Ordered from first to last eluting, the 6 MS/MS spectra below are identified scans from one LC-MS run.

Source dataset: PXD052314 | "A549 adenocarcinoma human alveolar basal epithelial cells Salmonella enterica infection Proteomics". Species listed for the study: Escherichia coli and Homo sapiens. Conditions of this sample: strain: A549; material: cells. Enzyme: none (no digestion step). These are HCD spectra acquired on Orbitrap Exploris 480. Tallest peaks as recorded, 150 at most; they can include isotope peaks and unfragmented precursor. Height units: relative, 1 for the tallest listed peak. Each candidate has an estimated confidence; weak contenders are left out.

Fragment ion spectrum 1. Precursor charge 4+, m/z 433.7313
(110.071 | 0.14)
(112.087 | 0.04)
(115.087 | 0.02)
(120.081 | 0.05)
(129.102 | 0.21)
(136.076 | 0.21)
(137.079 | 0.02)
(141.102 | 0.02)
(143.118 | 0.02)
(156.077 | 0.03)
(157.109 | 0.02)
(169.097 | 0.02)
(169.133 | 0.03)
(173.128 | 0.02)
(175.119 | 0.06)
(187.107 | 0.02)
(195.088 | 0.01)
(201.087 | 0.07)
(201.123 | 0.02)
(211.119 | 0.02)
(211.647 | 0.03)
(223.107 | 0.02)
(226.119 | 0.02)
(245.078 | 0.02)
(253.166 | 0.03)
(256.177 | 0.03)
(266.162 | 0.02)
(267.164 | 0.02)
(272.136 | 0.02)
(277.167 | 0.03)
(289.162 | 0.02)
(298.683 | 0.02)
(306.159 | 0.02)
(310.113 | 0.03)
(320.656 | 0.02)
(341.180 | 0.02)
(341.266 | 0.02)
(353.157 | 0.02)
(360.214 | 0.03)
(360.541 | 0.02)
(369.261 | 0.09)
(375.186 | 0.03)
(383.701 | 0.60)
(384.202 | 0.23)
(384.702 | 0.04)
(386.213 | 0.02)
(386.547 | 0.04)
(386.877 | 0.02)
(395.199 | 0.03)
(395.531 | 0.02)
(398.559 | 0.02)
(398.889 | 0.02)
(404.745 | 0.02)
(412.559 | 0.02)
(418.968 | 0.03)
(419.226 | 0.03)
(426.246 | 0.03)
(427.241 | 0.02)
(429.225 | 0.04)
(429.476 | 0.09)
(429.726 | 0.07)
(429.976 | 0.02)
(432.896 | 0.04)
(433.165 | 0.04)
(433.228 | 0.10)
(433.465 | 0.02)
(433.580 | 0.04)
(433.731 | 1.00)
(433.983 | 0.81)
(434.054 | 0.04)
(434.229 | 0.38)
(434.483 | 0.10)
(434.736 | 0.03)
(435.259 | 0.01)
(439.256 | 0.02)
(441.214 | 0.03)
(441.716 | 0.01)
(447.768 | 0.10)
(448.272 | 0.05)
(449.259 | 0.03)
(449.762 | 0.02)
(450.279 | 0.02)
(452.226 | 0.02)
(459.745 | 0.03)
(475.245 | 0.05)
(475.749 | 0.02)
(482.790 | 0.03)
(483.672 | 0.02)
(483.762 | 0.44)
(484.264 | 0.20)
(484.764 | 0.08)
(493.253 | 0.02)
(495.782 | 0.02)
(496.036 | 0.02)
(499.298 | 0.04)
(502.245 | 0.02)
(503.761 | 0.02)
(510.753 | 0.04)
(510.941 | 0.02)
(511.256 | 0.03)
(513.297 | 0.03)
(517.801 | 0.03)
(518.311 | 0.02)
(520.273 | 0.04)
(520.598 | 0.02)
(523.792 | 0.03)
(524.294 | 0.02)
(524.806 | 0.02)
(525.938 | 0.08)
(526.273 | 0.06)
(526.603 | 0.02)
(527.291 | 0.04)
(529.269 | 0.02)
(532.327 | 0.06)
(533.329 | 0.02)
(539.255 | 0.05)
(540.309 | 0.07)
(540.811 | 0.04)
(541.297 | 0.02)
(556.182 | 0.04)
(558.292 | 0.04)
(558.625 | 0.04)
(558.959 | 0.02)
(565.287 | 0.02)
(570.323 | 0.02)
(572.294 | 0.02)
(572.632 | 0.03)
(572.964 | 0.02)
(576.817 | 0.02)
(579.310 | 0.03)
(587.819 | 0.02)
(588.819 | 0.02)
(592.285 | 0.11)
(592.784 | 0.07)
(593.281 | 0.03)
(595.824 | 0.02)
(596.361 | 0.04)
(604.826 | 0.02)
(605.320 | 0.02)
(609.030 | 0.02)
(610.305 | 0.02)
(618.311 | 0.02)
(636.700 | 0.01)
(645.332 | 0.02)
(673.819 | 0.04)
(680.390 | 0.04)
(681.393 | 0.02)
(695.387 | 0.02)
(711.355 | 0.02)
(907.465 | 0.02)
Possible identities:
1) RVLYYRDARSYNR [99%]
Calculated mass: 1730.8965 Da
Share of listed intensity explained: 64%
Observed mass: 1730.896 Da
Annotated peaks: 175.119 (y1); 289.162 (y2); 452.226 (y3); 539.255 (y4); 383.701 (y6^2); 441.214 (y7^2); 525.938 (y12^3); 256.177 (b2); 369.261 (b3); 532.327 (b4); 695.387 (b5); 426.246 (b6^2); 483.762 (b7^2); 398.559 (b9^3); 157.109 (y1-H2O); 272.136 (y2-NH3); 375.186 (y6-NH3^2); 510.753 (y8-NH3^2); 592.285 (y9-NH3^2); 673.819 (y10-NH3^2); 120.081 (b2-NH3^2); 475.245 (b7-NH3^2); 341.266 (a3); 429.225 (precursor-H2O^4); 429.476 (precursor-NH3^4); 433.731 (precursor^4); 112.087 (Imm-R-NH3); 136.076 (Imm-Y); 137.079 (Imm-Y+i); 384.202 (y6^2+i); 384.702 (y6^2+2i); 398.889 (b9^3+i); 429.726 (precursor-NH3^4+i); 429.976 (precursor-NH3^4+2i); 433.983 (precursor^4+i); 434.229 (precursor^4+2i); 434.483 (precursor^4+3i); 441.716 (y7^2+i); 475.749 (b7-NH3^2+i); 484.264 (b7^2+i); 484.764 (b7^2+2i); 511.256 (y8-NH3^2+i); 526.273 (y12^3+i); 526.603 (y12^3+2i); 533.329 (b4+i); 592.784 (y9-NH3^2+i); 593.281 (y9-NH3^2+2i)

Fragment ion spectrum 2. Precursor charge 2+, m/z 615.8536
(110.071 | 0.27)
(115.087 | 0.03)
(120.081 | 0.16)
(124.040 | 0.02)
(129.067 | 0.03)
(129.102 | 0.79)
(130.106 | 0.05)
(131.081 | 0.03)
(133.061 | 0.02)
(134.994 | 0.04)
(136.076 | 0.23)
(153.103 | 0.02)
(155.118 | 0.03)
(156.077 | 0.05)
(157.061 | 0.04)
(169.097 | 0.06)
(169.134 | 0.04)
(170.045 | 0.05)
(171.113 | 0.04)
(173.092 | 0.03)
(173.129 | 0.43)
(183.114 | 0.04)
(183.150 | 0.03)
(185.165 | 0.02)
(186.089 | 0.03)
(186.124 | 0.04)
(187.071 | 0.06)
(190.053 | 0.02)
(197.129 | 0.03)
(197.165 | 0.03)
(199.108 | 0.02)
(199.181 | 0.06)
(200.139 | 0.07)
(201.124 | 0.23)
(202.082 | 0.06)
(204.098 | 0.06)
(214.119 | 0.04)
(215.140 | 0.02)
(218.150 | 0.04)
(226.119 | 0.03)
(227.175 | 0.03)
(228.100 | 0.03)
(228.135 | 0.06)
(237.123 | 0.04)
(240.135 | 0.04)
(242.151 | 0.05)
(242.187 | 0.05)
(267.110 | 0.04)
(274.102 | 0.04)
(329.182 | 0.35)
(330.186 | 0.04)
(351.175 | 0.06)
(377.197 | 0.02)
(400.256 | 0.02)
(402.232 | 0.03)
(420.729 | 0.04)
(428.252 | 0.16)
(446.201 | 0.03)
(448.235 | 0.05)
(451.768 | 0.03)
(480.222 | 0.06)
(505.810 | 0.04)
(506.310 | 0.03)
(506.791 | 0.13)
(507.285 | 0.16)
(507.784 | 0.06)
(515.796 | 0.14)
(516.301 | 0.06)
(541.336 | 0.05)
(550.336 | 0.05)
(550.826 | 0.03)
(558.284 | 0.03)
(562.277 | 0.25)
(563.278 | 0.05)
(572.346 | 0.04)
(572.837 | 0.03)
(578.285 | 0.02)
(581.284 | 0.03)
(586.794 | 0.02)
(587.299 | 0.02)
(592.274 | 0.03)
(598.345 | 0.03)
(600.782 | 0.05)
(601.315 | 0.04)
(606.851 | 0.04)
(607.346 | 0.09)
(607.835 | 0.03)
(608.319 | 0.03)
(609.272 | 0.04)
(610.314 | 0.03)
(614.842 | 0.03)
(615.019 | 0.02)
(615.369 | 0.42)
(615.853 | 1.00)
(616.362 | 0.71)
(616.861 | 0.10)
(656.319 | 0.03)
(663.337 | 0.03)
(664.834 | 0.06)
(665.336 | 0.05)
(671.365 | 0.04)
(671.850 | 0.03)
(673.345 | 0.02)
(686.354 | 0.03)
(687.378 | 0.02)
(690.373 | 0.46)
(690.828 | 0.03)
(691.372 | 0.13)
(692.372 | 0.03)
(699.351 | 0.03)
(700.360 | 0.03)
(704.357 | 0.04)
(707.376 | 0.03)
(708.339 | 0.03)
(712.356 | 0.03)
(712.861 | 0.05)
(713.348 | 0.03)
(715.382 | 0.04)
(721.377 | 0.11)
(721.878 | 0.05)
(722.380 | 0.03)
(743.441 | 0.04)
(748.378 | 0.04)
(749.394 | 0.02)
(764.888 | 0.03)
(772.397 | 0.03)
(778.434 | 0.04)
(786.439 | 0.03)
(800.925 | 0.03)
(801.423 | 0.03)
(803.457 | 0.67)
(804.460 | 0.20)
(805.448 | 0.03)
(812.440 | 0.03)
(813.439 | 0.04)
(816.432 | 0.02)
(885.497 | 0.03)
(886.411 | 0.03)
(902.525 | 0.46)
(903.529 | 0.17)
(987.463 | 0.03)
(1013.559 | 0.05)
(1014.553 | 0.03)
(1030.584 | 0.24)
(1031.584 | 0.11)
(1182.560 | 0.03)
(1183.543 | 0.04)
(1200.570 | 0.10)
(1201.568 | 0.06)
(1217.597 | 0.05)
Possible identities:
1) SLQVLKNARAM [99%]
Calculated mass: 1229.6914 Da
Share of listed intensity explained: 48%
Observed mass: 1229.693 Da
Annotated peaks: 377.197 (y3); 448.235 (y4); 562.277 (y5); 690.373 (y6); 803.457 (y7); 402.232 (y7^2); 902.525 (y8); 451.768 (y8^2); 1030.584 (y9); 515.796 (y9^2); 201.124 (b2); 329.182 (b3); 428.252 (b4); 541.336 (b5); 505.810 (b9^2); 673.345 (y6-NH3); 885.497 (y8-NH3); 1013.559 (y9-NH3); 507.285 (y9-NH3^2); 183.114 (b2-H2O); 173.129 (a2); 400.256 (a4); 606.851 (precursor-H2O^2); 607.346 (precursor-NH3^2); 615.853 (precursor^2); 186.089 (internal NA); 200.139 (internal QV-CO); 228.135 (internal QV); 242.151 (internal LQ); 242.187 (internal LK); 330.186 (b3+i); 506.310 (b9^2+i); 507.784 (y9-NH3^2+i); 516.301 (y9^2+i); 563.278 (y5+i); 691.372 (y6+i); 692.372 (y6+2i); 804.460 (y7+i); 903.529 (y8+i); 1031.584 (y9+i)
Likely also present: VNHEKYDNSLKIISNA, 3+, precursor 615.66. Ions: 204.098 (y2); 214.119 (b2); 351.175 (b3); 480.222 (b4); 608.319 (b5); 886.411 (b7); 1200.570 (b10)

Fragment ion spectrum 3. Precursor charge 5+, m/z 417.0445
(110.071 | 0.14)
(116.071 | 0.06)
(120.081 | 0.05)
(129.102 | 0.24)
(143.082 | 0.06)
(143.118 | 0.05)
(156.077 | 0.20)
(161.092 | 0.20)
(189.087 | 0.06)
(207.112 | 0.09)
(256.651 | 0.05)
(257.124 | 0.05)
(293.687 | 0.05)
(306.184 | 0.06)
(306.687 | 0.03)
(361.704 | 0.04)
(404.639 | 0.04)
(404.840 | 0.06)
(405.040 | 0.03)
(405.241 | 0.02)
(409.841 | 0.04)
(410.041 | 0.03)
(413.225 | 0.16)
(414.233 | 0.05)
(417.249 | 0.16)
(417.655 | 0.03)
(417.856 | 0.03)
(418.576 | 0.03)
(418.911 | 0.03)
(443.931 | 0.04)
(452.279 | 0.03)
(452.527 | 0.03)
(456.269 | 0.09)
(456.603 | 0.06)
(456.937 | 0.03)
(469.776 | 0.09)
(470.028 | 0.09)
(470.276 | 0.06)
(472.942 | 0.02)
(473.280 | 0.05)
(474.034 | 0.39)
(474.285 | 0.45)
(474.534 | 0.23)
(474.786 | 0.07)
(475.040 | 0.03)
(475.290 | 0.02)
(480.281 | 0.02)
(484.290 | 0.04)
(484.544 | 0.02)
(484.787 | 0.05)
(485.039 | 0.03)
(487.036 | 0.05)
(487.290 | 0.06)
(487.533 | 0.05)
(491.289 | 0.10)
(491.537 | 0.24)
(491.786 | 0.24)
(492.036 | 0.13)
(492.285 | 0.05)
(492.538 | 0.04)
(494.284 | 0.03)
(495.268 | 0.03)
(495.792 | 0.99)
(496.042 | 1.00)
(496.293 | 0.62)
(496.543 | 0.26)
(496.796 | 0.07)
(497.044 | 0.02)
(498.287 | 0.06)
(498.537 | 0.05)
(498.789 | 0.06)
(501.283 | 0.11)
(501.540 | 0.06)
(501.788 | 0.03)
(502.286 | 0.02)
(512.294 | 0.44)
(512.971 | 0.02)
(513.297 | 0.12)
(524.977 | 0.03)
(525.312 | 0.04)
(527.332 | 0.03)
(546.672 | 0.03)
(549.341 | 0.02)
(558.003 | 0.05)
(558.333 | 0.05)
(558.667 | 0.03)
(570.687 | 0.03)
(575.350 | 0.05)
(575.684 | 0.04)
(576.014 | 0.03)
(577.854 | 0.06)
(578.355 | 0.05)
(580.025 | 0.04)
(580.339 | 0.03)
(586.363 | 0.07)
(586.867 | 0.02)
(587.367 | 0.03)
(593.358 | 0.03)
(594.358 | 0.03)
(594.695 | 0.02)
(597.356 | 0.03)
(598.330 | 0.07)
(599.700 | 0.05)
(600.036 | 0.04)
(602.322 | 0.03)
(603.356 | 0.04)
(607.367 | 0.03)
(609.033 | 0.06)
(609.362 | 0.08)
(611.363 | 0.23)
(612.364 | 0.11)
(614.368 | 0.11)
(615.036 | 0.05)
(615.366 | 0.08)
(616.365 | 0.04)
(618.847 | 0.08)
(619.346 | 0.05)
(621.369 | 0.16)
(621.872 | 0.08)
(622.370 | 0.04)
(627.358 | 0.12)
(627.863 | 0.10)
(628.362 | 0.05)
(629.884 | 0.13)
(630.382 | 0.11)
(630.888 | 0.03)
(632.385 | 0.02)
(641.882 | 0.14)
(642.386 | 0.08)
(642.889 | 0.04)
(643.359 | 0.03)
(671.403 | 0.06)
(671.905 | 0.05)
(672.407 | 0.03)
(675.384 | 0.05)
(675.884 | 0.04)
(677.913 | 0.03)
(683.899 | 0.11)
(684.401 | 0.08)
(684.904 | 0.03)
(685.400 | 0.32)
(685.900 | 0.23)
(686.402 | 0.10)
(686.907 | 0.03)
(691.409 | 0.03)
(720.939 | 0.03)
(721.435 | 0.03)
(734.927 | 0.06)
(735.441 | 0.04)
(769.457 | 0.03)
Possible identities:
1) TSSRIGLLTRISGQVVRTH [99%]
Calculated mass: 2080.1865 Da
Share of listed intensity explained: 23%
Observed mass: 2080.186 Da
Annotated peaks: 156.077 (y1); 257.124 (y2); 413.225 (y3); 512.294 (y4); 256.651 (y4^2); 611.363 (y5); 306.184 (y5^2); 627.358 (y11^2); 683.899 (y12^2); 456.269 (y12^3); 512.971 (y14^3); 189.087 (b2); 602.322 (b6); 609.033 (b17^3); 494.284 (y4-H2O); 495.268 (y4-NH3); 593.358 (y5-H2O); 361.704 (y6-NH3^2); 618.847 (y11-NH3^2); 675.384 (y12-NH3^2); 161.092 (a2); 110.071 (Imm-H); 306.687 (y5^2+i); 456.603 (y12^3+i); 456.937 (y12^3+2i); 513.297 (y4+i); 609.362 (b17^3+i); 612.364 (y5+i); 619.346 (y11-NH3^2+i); 627.863 (y11^2+i); 628.362 (y11^2+2i); 675.884 (y12-NH3^2+i); 684.401 (y12^2+i); 684.904 (y12^2+2i)

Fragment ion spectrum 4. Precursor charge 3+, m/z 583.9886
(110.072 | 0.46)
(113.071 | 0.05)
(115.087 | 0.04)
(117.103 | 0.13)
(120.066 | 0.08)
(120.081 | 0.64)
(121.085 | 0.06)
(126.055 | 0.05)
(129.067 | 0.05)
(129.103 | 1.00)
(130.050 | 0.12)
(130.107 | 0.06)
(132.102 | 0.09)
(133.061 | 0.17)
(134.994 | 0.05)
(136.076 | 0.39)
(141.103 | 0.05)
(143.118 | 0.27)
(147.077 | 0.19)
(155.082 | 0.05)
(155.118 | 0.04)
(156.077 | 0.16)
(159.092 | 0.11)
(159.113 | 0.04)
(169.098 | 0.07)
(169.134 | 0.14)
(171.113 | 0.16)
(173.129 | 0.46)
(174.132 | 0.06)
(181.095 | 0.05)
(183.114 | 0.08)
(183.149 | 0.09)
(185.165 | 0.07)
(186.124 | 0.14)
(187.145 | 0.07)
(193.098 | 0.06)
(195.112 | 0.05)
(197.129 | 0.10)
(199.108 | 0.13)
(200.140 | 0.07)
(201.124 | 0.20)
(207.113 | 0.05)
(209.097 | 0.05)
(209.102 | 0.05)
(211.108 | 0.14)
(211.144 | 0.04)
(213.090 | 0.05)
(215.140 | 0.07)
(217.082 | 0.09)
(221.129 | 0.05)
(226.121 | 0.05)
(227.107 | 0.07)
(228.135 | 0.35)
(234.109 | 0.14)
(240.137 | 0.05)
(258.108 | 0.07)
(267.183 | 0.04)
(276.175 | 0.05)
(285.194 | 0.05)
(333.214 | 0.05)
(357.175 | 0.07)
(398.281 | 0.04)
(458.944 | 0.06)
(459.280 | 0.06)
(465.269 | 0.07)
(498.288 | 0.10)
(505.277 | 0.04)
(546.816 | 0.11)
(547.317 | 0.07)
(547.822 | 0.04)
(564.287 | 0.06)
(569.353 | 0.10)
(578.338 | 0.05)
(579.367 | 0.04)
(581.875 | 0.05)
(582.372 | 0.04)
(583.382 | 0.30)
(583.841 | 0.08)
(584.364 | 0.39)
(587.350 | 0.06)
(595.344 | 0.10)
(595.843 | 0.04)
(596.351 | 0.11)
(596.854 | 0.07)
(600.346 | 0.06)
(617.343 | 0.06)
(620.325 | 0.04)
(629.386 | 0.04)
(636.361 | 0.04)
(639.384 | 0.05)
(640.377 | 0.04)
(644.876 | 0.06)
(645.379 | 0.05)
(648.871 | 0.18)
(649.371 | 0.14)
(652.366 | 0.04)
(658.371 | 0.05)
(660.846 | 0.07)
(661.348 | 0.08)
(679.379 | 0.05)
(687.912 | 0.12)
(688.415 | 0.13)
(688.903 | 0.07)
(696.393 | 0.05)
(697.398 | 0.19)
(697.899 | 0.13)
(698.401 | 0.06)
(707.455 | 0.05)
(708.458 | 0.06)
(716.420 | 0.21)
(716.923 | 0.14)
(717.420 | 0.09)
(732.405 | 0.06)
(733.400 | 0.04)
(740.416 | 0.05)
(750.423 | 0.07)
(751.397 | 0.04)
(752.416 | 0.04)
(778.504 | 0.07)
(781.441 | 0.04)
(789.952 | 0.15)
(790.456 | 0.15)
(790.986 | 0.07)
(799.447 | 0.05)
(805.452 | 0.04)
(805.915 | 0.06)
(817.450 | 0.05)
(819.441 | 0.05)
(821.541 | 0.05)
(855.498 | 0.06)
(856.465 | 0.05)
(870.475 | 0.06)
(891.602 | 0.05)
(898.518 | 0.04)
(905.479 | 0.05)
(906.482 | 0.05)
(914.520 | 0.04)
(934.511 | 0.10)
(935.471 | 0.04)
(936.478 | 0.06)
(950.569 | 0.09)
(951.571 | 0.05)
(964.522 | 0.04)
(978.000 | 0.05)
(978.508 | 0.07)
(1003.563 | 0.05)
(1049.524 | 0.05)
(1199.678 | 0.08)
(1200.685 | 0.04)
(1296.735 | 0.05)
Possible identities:
1) VQEPPPVSTVVHFKVS [99%]
Calculated mass: 1748.9461 Da
Share of listed intensity explained: 20%
Observed mass: 1748.944 Da
Annotated peaks: 333.214 (y3); 617.343 (y5); 1003.563 (y9); 1199.678 (y11); 600.346 (y11^2); 1296.735 (y12); 648.871 (y12^2); 697.398 (y13^2); 465.269 (y13^3); 228.135 (b2); 357.175 (b3); 898.518 (y8-H2O); 211.108 (b2-NH3); 200.140 (a2); 110.072 (Imm-H); 120.081 (Imm-F); 121.085 (Imm-F+i); 649.371 (y12^2+i); 697.899 (y13^2+i); 698.401 (y13^2+2i); 1200.685 (y11+i)

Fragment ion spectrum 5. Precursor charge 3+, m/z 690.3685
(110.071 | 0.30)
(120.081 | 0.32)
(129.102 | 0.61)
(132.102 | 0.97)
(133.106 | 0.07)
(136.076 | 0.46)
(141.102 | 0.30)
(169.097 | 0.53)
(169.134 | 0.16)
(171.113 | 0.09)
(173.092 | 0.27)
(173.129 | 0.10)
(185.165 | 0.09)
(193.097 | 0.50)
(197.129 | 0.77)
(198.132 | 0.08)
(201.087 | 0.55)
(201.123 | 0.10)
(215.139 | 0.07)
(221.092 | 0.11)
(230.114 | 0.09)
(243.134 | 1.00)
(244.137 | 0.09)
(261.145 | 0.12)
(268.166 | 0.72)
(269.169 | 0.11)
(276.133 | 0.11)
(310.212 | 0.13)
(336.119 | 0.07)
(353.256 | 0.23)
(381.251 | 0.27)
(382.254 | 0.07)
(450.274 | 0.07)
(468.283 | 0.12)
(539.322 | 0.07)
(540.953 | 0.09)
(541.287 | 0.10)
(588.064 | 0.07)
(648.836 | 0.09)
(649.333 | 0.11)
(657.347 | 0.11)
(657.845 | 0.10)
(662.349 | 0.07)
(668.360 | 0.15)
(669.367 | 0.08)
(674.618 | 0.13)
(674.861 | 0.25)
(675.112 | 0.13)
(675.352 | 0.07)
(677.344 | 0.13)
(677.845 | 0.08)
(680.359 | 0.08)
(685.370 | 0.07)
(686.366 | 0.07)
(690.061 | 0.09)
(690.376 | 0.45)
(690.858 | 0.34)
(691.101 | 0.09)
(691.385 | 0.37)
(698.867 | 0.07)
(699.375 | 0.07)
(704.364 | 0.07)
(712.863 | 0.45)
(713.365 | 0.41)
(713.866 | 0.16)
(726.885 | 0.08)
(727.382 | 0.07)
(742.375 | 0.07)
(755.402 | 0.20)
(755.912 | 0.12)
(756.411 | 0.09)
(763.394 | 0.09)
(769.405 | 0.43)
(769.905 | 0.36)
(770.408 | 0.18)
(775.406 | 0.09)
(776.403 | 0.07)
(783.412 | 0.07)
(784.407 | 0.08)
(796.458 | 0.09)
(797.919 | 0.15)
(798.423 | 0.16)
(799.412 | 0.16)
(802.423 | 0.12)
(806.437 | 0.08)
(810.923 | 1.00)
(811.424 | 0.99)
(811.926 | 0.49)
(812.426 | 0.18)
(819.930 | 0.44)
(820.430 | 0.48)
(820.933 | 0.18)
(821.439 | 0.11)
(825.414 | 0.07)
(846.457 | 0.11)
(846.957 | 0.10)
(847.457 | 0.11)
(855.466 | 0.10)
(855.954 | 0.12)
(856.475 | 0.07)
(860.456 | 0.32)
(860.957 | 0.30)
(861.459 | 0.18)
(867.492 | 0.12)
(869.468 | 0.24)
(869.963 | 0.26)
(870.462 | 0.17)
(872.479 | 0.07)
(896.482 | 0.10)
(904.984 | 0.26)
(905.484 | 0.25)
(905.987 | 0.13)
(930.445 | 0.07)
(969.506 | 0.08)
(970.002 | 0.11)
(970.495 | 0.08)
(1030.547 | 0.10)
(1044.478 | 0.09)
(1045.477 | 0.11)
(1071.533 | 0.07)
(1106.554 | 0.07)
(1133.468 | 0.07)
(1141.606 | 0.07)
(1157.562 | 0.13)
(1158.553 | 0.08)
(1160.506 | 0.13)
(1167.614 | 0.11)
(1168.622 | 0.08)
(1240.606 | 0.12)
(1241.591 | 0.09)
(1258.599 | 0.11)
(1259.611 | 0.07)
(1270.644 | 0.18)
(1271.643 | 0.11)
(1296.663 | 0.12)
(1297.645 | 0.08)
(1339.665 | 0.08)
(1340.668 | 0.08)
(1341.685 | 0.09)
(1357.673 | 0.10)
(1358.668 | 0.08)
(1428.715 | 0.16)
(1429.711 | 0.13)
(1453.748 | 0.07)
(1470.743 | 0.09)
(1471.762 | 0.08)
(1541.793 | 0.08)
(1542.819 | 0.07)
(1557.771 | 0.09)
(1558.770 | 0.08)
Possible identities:
1) APVISAEKAYHEQLTVAEI [99%]
Calculated mass: 2068.0841 Da
Share of listed intensity explained: 61%
Observed mass: 2068.084 Da
Annotated peaks: 132.102 (y1); 261.145 (y2); 169.097 (b2); 268.166 (b3); 381.251 (b4); 468.283 (b5); 539.322 (b6); 668.360 (b7); 796.458 (b8); 867.492 (b9); 1167.614 (b11); 1296.663 (b12); 648.836 (b12^2); 712.863 (b13^2); 769.405 (b14^2); 819.930 (b15^2); 869.468 (b16^2); 904.984 (b17^2); 969.506 (b18^2); 243.134 (y2-H2O); 450.274 (b5-H2O); 810.923 (b15-H2O^2); 860.456 (b16-H2O^2); 141.102 (a2); 353.256 (a4); 169.134 (internal PV-CO); 171.113 (internal VA); 173.092 (internal AE-CO); 173.129 (internal IS-CO); 197.129 (internal PV); 201.087 (internal AE); 201.123 (internal IS); 215.139 (internal LT); 310.212 (internal PVI); 110.071 (Imm-H); 136.076 (Imm-Y); 133.106 (y1+i); 198.132 (internal PV+i); 244.137 (y2-H2O+i); 269.169 (b3+i); 382.254 (b4+i); 649.333 (b12^2+i); 669.367 (b7+i); 713.365 (b13^2+i); 713.866 (b13^2+2i); 769.905 (b14^2+i); 770.408 (b14^2+2i); 811.424 (b15-H2O^2+i); 811.926 (b15-H2O^2+2i); 812.426 (b15-H2O^2+3i); 820.430 (b15^2+i); 820.933 (b15^2+2i); 821.439 (b15^2+3i); 860.957 (b16-H2O^2+i); 861.459 (b16-H2O^2+2i); 869.963 (b16^2+i); 870.462 (b16^2+2i); 905.484 (b17^2+i); 905.987 (b17^2+2i); 970.002 (b18^2+i); 1168.622 (b11+i)

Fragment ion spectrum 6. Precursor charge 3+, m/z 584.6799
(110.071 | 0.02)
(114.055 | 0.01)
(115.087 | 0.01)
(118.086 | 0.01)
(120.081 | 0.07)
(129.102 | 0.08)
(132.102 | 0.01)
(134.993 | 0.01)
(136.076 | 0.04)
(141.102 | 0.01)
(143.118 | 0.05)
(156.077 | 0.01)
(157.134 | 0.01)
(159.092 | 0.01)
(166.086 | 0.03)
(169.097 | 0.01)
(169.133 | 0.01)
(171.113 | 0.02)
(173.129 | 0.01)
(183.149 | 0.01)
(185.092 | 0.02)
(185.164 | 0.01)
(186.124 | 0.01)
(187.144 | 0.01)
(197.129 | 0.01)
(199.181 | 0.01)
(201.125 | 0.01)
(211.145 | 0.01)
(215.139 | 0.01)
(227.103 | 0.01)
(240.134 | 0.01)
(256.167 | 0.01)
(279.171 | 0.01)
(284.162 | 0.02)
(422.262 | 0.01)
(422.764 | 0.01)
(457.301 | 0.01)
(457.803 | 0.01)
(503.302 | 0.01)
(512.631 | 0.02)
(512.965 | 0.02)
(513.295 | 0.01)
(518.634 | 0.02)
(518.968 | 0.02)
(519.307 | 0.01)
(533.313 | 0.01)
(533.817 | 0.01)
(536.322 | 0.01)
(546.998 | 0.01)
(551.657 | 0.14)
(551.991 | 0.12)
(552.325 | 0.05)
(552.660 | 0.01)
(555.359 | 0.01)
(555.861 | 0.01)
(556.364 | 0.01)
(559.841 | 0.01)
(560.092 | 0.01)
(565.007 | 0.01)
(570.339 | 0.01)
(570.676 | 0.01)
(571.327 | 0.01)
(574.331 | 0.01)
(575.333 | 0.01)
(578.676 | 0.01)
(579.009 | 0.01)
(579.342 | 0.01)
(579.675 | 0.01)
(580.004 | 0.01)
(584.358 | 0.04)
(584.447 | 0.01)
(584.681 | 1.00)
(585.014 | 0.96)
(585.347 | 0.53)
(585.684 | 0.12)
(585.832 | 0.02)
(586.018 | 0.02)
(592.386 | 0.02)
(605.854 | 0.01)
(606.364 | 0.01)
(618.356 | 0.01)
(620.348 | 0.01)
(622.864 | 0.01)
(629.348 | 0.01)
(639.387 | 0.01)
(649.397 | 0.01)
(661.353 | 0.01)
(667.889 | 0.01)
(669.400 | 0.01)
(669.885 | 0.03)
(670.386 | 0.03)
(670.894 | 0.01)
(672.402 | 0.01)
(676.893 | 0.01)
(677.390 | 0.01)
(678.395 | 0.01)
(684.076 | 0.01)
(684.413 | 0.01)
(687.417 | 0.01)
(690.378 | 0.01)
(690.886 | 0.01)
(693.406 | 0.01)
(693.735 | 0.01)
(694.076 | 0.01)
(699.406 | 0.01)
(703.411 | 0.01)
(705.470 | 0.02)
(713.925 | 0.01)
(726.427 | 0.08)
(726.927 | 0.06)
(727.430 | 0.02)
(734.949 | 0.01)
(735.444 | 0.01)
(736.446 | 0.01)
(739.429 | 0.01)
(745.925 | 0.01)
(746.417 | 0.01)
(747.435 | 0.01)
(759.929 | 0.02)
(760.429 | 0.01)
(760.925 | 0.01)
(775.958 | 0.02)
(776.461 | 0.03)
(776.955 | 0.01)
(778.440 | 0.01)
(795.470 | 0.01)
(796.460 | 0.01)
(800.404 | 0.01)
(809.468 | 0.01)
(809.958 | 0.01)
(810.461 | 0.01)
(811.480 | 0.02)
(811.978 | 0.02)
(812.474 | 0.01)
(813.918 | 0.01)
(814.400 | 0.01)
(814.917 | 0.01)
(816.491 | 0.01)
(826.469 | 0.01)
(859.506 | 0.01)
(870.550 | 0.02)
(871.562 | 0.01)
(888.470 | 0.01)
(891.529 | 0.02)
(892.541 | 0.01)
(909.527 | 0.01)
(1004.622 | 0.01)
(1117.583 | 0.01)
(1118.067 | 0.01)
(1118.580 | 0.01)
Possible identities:
1) [+42.0106]-AAVLQRVERLSNRVV [99%]
Calculated mass: 1751.0166 Da
Share of listed intensity explained: 68%
Observed mass: 1751.018 Da
Annotated peaks: 118.086 (y1); 574.331 (y5); 687.417 (y6); 422.262 (y7^2); 536.322 (y9^2); 734.949 (y12^2); 546.998 (y14^3); 114.055 (b1); 185.092 (b2); 284.162 (b3); 909.527 (b8); 533.313 (b9^2); 669.400 (y6-H2O); 605.854 (y10-NH3^2); 669.885 (y11-NH3^2); 726.427 (y12-NH3^2); 775.958 (y13-NH3^2); 811.480 (y14-NH3^2); 759.929 (b13-NH3^2); 809.468 (b14-NH3^2); 256.167 (a3); 578.676 (precursor-H2O^3); 579.009 (precursor-NH3^3); 584.681 (precursor^3); 422.764 (y7^2+i); 533.817 (b9^2+i); 579.342 (precursor-NH3^3+i); 579.675 (precursor-NH3^3+2i); 580.004 (precursor-NH3^3+3i); 585.014 (precursor^3+i); 585.347 (precursor^3+2i); 585.684 (precursor^3+3i); 670.386 (y11-NH3^2+i); 670.894 (y11-NH3^2+2i); 726.927 (y12-NH3^2+i); 727.430 (y12-NH3^2+2i); 735.444 (y12^2+i); 760.429 (b13-NH3^2+i); 760.925 (b13-NH3^2+2i); 776.461 (y13-NH3^2+i); 776.955 (y13-NH3^2+2i); 811.978 (y14-NH3^2+i); 812.474 (y14-NH3^2+2i)